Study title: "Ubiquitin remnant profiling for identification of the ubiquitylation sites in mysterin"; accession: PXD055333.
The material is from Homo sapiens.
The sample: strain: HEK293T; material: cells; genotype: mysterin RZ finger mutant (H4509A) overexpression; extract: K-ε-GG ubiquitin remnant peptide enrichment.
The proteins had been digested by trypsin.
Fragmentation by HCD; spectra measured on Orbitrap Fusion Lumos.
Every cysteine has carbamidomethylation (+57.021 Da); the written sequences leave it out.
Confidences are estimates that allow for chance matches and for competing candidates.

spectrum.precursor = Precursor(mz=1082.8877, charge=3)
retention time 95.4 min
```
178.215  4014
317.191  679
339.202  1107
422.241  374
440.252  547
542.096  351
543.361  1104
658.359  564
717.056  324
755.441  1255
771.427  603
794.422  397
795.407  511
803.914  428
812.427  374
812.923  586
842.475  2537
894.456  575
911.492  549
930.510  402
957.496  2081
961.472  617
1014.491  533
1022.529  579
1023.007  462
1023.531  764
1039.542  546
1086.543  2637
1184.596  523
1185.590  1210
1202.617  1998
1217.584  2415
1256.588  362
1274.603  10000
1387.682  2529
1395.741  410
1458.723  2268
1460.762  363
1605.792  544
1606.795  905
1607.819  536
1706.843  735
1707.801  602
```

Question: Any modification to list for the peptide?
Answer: Yes. Modification(s): a diglycine remnant of ubiquitin on K3.

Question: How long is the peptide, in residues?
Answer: 28 residues.

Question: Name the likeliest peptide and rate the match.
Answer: QLK[+114.0429]EAQVQYPLQTFAIGMEDSPDLLAAR
Assignment confidence: 99%

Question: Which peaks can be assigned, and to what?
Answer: 317.191 [y3], 339.202 [int. PLQ], 440.252 [int. PLQT], 543.361 [y5], 658.359 [int. PLQTFA], 755.441 [y7], 794.422 [b6-H2O], 795.407 [b6-NH3], 812.427 [b6], 812.923 [b13-NH3^2+], 842.475 [y8], 894.456 [b7-NH3], 911.492 [b7], 957.496 [y9], 1022.529 [b8-NH3], 1023.007 [y19^2+], 1039.542 [b8], 1086.543 [y10], 1184.596 [b9-H2O], 1185.590 [b9-NH3], 1202.617 [b9], 1217.584 [y11], 1256.588 [y12-H2O], 1274.603 [y12], 1387.682 [y13], 1395.741 [b11-NH3], 1458.723 [y14], 1605.792 [y15], 1606.795 [y15 isotope], 1706.843 [y16]

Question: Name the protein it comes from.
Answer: Asparagine synthetase [glutamine-hydrolyzing] (ASNS, P08243), residues 273 to 300.

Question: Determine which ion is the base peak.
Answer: What appears at m/z 1274.603 is y12, namely the last 12 residues (GMEDSPDLLAAR), charge 1+.

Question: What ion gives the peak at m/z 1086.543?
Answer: That peak, m/z 1086.543, is y10: the last 10 residues (EDSPDLLAAR), charge 1+.